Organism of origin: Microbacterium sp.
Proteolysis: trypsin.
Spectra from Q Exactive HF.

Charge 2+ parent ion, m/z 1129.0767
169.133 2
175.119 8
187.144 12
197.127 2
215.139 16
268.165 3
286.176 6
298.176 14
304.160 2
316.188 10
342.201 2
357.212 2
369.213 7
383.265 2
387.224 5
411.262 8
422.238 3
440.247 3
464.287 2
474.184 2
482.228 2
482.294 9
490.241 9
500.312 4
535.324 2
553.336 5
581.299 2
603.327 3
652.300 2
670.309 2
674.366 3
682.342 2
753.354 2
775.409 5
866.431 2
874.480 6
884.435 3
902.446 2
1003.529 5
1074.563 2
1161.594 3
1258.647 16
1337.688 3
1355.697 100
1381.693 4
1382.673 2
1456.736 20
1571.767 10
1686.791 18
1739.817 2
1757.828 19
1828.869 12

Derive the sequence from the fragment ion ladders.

From precursor m/z 1129.0767 and charge 2+, the neutral mass comes to 2256.139 Da.

y ladder (C-terminus first), start = water + proton (19.018):
y1 175.119: +156.101 = R
y2 304.160: +129.041 = E
y3 490.241: +186.081 = W
y4 603.327: +113.086 = L/I
y5 674.366: +71.039 = A
y6 775.409: +101.043 = T
y7 874.480: +99.071 = V
y8 1003.529: +129.049 = E
y9 1074.563: +71.034 = A
y10 1161.594: +87.031 = S
y11 1258.647: +97.053 = P
y12 1355.697: +97.050 = P
y13 1456.736: +101.039 = T
y14 1571.767: +115.031 = D
y15 1686.791: +115.024 = D
y16 1757.828: +71.037 = A
y17 1828.869: +71.041 = A
What is left from the last y ion to MH+: 428.28 = residues left unassigned

b series, N-terminal residue first, counted from a proton (1.007):
b2 215.139: +214.132 = tentatively L/I + T, order unknown
b3 316.188: +101.049 = T
b5 500.312: +184.124 = tentatively A + L/I, order unknown
b ion 902.446: +402.134 = residues left unassigned

From b 316.188, y 1828.869 and the neutral mass: 113.10 = L/I

Combined: <gap 214.132>TLAADDTPPSAEVTALWER. These steps give only the mass of each gap. Leu and Ile weigh the same, so both are written L.

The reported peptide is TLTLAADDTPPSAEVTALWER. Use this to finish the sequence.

214.132 Da is TL, whose residues add up to 214.132.
The peptide's calculated mass is 2256.127 Da.

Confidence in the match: firm
Peaks accounted for:
- y12, 1355.697
- y13, 1456.736
- y16, 1757.828
- y15, 1686.791
- y11, 1258.647
- b2, 215.139
- b3-H2O, 298.176
- a2, 187.144
- y17, 1828.869
- b3, 316.188
- y14, 1571.767
- y3, 490.241
- b5-H2O, 482.294
- b4-H2O, 411.262
- y1, 175.119
- int(TLA), 286.176
- y7, 874.480
- y6, 775.409
- y8, 1003.529
- b6-H2O, 553.336
- b5, 500.312
- y5, 674.366
- y10, 1161.594
- y12-H2O, 1337.688
- int(TLA-H2O), 268.165
- y4, 603.327
- b9-H2O, 884.435
- int(PPSAE), 482.228
- y2, 304.160
- y9, 1074.563
- b9, 902.446
- y16-H2O, 1739.817
- int(TLAA), 357.212
- b2-H2O, 197.127
- y10²⁺, 581.299